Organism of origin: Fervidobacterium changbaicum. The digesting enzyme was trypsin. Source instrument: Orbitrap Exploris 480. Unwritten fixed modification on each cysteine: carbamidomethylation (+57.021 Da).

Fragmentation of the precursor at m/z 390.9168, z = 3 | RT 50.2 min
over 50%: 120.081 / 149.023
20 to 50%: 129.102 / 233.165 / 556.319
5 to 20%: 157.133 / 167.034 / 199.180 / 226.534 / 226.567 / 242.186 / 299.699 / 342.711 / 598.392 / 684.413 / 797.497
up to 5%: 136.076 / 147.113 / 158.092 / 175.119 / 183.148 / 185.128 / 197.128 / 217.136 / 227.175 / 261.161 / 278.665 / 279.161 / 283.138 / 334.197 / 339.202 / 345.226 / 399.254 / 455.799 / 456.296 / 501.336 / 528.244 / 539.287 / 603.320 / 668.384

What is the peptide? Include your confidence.
FIILKPNAVR - confident, 99%

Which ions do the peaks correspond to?
120.08 (immonium F), 158.09 (y1-NH3), 175.12 (y1), 199.18 (internal II-CO), 227.18 (internal II), 233.17 (a2), 242.19 (internal LK), 261.16 (b2), 278.67 (y5++), 283.14 (internal PNA), 299.70 (b5-NH3++), 334.20 (y6-NH3++), 342.71 (y6++), 345.23 (y3), 399.25 (y7++), 455.80 (y8++), 539.29 (y5-NH3), 556.32 (y5), 598.39 (b5-NH3), 684.41 (y6), 797.50 (y7)

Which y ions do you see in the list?
y1, y3, y5, y6, y7 and y8.

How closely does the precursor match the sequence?
A theoretical m/z of 390.9168 puts the error at +0.1 ppm.